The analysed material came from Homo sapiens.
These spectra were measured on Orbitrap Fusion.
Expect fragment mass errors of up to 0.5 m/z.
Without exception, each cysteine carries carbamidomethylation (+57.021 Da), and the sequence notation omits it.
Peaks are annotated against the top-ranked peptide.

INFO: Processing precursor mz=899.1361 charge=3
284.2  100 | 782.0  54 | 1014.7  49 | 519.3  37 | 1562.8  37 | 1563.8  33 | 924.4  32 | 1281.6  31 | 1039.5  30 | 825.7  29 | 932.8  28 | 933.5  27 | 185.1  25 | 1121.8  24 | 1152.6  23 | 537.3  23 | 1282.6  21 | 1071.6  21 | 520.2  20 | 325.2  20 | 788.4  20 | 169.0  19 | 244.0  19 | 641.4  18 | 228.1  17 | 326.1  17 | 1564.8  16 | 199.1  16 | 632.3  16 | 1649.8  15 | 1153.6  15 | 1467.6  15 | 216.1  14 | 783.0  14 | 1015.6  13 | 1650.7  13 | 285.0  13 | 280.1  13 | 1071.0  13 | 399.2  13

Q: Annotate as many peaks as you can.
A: 185.1 (y_1); 284.2 (y_2); 399.2 (y_3); 641.4 (y_5); 788.4 (y_6); 924.4 (y_7); 1039.5 (y_8); 1152.6 (y_9); 1281.6 (y_10); 1562.8 (y_13); 782.0 (y_13^2); 1649.8 (y_14); 825.7 (y_14^2); 932.8 (y_16^2); 1014.7 (y_17^2); 1071.0 (y_18^2); 1121.8 (y_19^2); 537.3 (b_5-H2O); 199.1 (a_2); 1153.6 (y_9 M+1); 1282.6 (y_10 M+1); 1563.8 (y_13 M+1); 1650.7 (y_14 M+1)

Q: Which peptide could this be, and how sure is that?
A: EPVQTLYSQSPALELDK[+8.0142]FLEDVR[+10.0083], 99%